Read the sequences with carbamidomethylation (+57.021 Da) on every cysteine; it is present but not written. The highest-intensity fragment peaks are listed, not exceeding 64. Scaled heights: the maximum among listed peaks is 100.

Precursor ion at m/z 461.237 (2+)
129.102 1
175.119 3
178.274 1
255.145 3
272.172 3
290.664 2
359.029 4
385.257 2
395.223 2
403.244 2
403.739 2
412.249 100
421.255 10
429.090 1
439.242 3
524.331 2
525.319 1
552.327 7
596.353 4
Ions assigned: -
Call: no confident match
Observed mass: 920.459 Da

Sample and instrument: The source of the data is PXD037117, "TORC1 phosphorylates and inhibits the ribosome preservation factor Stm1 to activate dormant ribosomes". Organisms in this study: Saccharomyces cerevisiae and Homo sapiens. The sample: extract: phosphopeptides (Fe(III)-IMAC enrichment). Source instrument: Orbitrap Fusion Lumos.